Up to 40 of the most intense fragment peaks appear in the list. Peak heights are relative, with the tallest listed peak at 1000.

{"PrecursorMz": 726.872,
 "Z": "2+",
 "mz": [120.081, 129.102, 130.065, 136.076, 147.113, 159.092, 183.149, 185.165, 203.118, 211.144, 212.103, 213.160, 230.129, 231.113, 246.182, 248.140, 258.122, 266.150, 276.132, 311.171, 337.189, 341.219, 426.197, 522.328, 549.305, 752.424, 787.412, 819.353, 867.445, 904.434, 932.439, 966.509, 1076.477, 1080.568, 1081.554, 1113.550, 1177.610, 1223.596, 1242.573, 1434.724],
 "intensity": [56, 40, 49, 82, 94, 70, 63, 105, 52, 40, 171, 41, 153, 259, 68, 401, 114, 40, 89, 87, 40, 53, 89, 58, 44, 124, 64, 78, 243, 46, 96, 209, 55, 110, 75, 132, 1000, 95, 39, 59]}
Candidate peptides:
* QFPNVDTEYLVK (99%)
Modified residues: none; Cleavages seen: 8 of 11; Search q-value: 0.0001
Ion assignments: 120.081 is imm. F, 129.102 is y1-H2O, 136.076 is imm. Y, 147.113 is y1, 185.165 is int. LV-CO, 212.103 is int. PN, 213.160 is int. LV, 246.182 is y2, 248.140 is a2, 258.122 is b2-H2O, 276.132 is b2, 311.171 is int. PNV, 426.197 is int. PNVD, 522.328 is y4, 752.424 is y6, 867.445 is y7, 966.509 is y8, 1076.477 is b9-H2O, 1080.568 is y9, 1177.610 is y10

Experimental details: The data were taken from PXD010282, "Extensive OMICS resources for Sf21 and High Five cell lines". Organisms in this study: Spodoptera frugiperda and Trichoplusia ni. Sample details: strain: High Five; material: cells; extract: tryptic peptides, high pH reversed-phase prefractionated; method: MaxQuant Andromeda peak list, HCD FTMS. The protein sample was treated with trypsin for digestion. Fragment m/z values are singly charged equivalents where a charge could be assigned, and as recorded otherwise.